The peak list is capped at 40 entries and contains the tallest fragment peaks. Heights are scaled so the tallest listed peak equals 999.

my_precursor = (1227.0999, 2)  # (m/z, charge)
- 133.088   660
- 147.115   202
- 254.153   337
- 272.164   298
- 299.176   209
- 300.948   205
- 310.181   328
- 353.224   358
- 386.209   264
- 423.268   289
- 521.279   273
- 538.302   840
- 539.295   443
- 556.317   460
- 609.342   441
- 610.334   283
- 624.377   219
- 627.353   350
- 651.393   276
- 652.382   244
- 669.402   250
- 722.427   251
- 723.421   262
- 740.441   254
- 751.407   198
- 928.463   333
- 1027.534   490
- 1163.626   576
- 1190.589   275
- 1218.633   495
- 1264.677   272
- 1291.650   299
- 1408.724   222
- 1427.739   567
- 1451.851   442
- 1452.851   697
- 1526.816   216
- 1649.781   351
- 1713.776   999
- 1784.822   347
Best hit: GITVNAIAPGFIETDM[Oxidation]TDELSDK
Estimated confidence: 0.60
Next best: none of these, 0.40
Neutral mass: 2452.185 Da
Matched peaks: y1 at 147.12, b3-H2O at 254.15, b3 at 272.16, internal NAI at 299.18, b4-H2O at 353.22, internal TVNA at 386.21, b6-H2O at 538.30, b6-NH3 at 539.30, b6 at 556.32, b7-H2O at 651.39, b7-NH3 at 652.38, b7 at 669.40, b8-H2O at 722.43, b8-NH3 at 723.42, b8 at 740.44, y15-CH4SO at 1649.78, y15 at 1713.78, y16 at 1784.82
Probably co-isolated: EISLGYQHVYTPIMANVDLYK/2 at m/z 1227.64, with y2 at 310.18, y3 at 423.27, y6 at 751.41, b8 at 928.46, b9 at 1027.53, y10 at 1163.63, y11 at 1264.68, b11 at 1291.65, y12 at 1427.74, y13 at 1526.82

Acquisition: Conditions of this sample: material: bacterial cells; medium: meat simulation medium; time: exponential growth phase. Proteins were digested with trypsin. Instrument: Q Exactive HF-X (fragmentation by HCD).